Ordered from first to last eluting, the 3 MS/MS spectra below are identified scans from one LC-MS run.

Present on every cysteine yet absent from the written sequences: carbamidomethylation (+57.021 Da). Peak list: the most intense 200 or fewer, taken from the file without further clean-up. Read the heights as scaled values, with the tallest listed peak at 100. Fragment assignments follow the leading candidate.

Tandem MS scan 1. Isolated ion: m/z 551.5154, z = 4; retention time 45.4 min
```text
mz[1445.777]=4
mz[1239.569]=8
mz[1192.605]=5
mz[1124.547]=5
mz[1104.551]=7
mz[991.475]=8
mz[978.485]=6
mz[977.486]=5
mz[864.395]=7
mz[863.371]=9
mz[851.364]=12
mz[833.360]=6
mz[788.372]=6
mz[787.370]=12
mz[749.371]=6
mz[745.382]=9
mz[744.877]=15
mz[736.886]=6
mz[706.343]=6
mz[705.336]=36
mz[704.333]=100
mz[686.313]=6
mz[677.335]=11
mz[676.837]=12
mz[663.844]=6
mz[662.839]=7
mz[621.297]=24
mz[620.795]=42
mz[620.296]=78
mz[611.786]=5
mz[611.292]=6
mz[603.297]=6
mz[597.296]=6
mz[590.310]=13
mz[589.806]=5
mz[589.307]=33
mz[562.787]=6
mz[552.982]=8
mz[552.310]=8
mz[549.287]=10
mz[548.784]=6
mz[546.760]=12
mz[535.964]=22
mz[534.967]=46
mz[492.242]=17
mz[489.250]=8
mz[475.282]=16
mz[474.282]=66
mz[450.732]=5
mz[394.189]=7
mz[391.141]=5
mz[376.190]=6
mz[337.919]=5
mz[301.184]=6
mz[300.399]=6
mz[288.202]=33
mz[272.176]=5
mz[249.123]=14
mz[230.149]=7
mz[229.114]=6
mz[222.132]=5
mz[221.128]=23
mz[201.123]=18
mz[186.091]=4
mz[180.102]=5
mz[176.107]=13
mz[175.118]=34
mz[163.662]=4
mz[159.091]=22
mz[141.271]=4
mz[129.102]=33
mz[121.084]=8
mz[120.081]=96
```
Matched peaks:
* 175.118 = y1 +R
* 288.202 = y2 +L
* 474.282 = y3 +W
* 589.307 = y4 +D
* 704.333 = y5 +D
* 851.364 = y6 +M[Oxidation]
* 249.123 = b2 +FT
* 492.242 = b4 +KD
* 749.371 = b6 +EK
* 864.395 = b7 +D
* 977.486 = b8 +L
* 489.250 = b8 2+
* 1124.547 = b9 +F
* 562.787 = b9 2+
* 1239.569 = b10 +D
* 620.296 = b10 2+
* 676.837 = b11 2+ +I
* 686.313 = y5-H2O
* 787.370 = y6-CH4SO
* 833.360 = y6-H2O
* 611.292 = b10-H2O 2+
* 221.128 = a2
* 230.149 = internal TK
* 120.081 = imm. F
* 159.091 = imm. W
* 121.084 = imm. F M+1
* 222.132 = a2 M+1
* 475.282 = y3 M+1
* 590.310 = y4 M+1
* 620.795 = b10 2+ M+1
* 621.297 = b10 2+ M+2
* 677.335 = b11 2+ M+1
* 705.336 = y5 M+1
* 706.343 = y5 M+2
* 788.372 = y6-CH4SO M+1
* 978.485 = b8 M+1
Top candidate: FTKDEKDLFDIM[Oxidation]DDWLR
Confidence in the match: 0.99
Modifications: oxidation on M12; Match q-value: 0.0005; Protein: Photosystem II D2 protein (psbD, P56761); Residues: 8-24; Taxon: Arabidopsis thaliana

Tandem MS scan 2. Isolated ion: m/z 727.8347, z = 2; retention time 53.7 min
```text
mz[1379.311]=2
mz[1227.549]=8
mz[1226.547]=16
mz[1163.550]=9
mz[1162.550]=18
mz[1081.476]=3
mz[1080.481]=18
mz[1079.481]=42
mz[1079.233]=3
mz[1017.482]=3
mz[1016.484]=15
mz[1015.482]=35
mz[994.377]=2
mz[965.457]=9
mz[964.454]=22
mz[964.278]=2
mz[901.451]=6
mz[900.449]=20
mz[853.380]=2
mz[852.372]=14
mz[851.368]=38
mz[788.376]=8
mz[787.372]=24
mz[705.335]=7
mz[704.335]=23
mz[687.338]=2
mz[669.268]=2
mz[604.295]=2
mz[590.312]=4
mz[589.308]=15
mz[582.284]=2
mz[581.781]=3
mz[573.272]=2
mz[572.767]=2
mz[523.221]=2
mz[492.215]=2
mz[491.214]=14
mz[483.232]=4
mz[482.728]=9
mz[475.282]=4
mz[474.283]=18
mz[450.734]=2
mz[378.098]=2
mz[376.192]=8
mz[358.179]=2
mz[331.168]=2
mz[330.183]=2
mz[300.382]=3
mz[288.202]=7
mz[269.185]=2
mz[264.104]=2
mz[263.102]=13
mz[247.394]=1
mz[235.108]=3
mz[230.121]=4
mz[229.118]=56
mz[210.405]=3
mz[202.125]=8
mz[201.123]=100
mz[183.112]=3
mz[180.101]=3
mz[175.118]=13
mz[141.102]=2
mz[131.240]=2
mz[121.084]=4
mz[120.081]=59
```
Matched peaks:
* 175.118 = y1 +R
* 288.202 = y2 +L
* 474.283 = y3 +W
* 589.308 = y4 +D
* 704.335 = y5 +D
* 851.368 = y6 +M[Oxidation]
* 964.454 = y7 +I
* 482.728 = y7 2+
* 1079.481 = y8 +D
* 1226.547 = y9 +F
* 229.118 = b2 +DL
* 491.214 = b4 +FD
* 604.295 = b5 +I
* 787.372 = y6-CH4SO
* 450.734 = y7-CH4SO 2+
* 1015.482 = y8-CH4SO
* 1162.550 = y9-CH4SO
* 358.179 = b3-H2O
* 687.338 = b6-CH4SO
* 201.123 = a2
* 235.108 = internal FD-CO
* 263.102 = internal FD
* 378.098 = internal M[Oxidation]DD
* 523.221 = internal FDIM[Oxidation]
* 120.081 = imm. F
* 121.084 = imm. F M+1
* 202.125 = a2 M+1
* 230.121 = b2 M+1
* 264.104 = internal FD M+1
* 475.282 = y3 M+1
* 483.232 = y7 2+ M+1
* 492.215 = b4 M+1
* 590.312 = y4 M+1
* 705.335 = y5 M+1
* 788.376 = y6-CH4SO M+1
* 852.372 = y6 M+1
* 853.380 = y6 M+2
* 965.457 = y7 M+1
* 1016.484 = y8-CH4SO M+1
* 1017.482 = y8-CH4SO M+2
* 1080.481 = y8 M+1
* 1081.476 = y8 M+2
* 1163.550 = y9-CH4SO M+1
* 1227.549 = y9 M+1
Top candidate: DLFDIM[Oxidation]DDWLR
Confidence in the match: 0.99
Modifications: oxidation on M6; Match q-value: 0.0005; Protein: Photosystem II D2 protein (psbD, P56761); Residues: 14-24; Taxon: Arabidopsis thaliana

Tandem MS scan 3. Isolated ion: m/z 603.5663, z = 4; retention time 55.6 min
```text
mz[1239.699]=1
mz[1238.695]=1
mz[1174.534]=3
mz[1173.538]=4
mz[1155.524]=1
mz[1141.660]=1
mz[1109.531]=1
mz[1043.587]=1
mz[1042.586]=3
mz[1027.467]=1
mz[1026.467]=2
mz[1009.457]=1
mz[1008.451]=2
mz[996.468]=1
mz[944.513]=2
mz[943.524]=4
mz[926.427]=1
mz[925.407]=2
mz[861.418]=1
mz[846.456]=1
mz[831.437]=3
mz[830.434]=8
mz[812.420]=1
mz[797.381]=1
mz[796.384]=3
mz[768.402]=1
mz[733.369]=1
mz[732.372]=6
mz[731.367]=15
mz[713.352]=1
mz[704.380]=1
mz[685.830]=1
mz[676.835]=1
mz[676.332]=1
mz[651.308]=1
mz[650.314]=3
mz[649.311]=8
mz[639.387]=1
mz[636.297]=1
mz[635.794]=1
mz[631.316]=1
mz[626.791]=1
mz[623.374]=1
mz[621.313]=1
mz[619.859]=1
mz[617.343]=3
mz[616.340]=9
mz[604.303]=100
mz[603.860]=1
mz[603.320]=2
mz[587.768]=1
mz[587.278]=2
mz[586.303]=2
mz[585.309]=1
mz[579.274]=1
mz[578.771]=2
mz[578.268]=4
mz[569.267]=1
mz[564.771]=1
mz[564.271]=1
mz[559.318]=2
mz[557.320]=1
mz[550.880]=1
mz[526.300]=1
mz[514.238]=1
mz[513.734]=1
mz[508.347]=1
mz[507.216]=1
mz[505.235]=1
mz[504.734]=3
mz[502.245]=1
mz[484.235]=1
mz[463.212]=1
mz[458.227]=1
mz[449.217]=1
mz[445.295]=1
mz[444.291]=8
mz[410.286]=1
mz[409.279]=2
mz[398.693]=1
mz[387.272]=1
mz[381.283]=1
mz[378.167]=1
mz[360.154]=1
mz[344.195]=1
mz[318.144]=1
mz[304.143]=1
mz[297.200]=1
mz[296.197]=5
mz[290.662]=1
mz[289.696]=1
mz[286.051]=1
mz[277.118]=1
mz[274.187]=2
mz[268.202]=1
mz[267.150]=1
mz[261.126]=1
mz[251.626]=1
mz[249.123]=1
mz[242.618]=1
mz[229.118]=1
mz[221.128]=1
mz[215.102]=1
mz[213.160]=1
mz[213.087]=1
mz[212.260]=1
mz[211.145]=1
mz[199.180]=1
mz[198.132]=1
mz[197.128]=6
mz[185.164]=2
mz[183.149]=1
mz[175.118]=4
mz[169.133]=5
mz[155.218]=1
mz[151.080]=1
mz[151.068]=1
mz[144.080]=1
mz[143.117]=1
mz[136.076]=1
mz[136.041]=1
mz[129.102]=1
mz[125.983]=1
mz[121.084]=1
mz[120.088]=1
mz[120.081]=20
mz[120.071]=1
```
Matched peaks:
* 175.118 = y1 +R
* 274.187 = y2 +V
* 387.272 = y3 +I
* 444.291 = y4 +G
* 559.318 = y5 +D
* 616.340 = y6 +G
* 731.367 = y7 +D
* 830.434 = y8 +V
* 943.524 = y9 +L
* 1042.586 = y10 +V
* 1141.660 = y11 +V
* 1238.695 = y12 +P
* 619.859 = y12 2+
* 304.143 = b2 +RM[Oxidation]
* 502.245 = b4 +PT
* 251.626 = b4 2+
* 649.311 = b5 +F
* 796.384 = b6 +F
* 398.693 = b6 2+
* 925.407 = b7 +E
* 463.212 = b7 2+
* 1026.467 = b8 +T
* 513.734 = b8 2+
* 1173.538 = b9 +F
* 587.278 = b9 2+
* 635.794 = b10 2+ +P
* 713.352 = y7-H2O
* 812.420 = y8-H2O
* 484.235 = b4-H2O
* 242.618 = b4-H2O 2+
* 585.309 = b5-CH4SO
* 861.418 = b7-CH4SO
* 1008.451 = b8-H2O
* 504.734 = b8-H2O 2+
* 1155.524 = b9-H2O
* 578.268 = b9-H2O 2+
* 626.791 = b10-H2O 2+
* 676.332 = b11-H2O 2+
* 621.313 = a5
* 169.133 = internal PV-CO
* 185.164 = internal VL-CO
* 197.128 = internal PV
* 213.160 = internal VL
* 215.102 = internal VD
* 221.128 = internal TF-CO
* 249.123 = internal TF
* 277.118 = internal FE
* 296.197 = internal PVV
* 344.195 = internal FPV
* 360.154 = internal FET-H2O
* 378.167 = internal FET
* 409.279 = internal PVVL
* 508.347 = internal PVVLV
* 623.374 = internal PVVLVD
* 120.081 = imm. F
* 121.084 = imm. F M+1
* 198.132 = internal PV M+1
* 297.200 = internal PVV M+1
* 410.286 = internal PVVL M+1
* 445.295 = y4 M+1
* 505.235 = b8-H2O 2+ M+1
* 514.238 = b8 2+ M+1
* 578.771 = b9-H2O 2+ M+1
* 579.274 = b9-H2O 2+ M+2
* 617.343 = y6 M+1
* 636.297 = b10 2+ M+1
* 650.314 = b5 M+1
* 676.835 = b11-H2O 2+ M+1
* 732.372 = y7 M+1
* 733.369 = y7 M+2
* 797.381 = b6 M+1
* 831.437 = y8 M+1
* 1009.457 = b8-H2O M+1
* 1027.467 = b8 M+1
* 1043.587 = y10 M+1
* 1174.534 = b9 M+1
* 1239.699 = y12 M+1
Top candidate: RM[Oxidation]PTFFETFPVVLVDGDGIVR
Confidence in the match: 0.99
Modifications: oxidation on M2; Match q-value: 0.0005; Protein: Photosystem II CP47 reaction center protein (psbB, P56777); Residues: 358-378; Taxon: Arabidopsis thaliana

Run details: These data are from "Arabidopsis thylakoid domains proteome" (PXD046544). The sample is from Arabidopsis thaliana. Recorded for this sample: strain: Col-0; genotype: wild type; material: thylakoid grana fraction. Cleavage enzyme: trypsin. Precursors were fragmented using HCD; instrument: Q Exactive.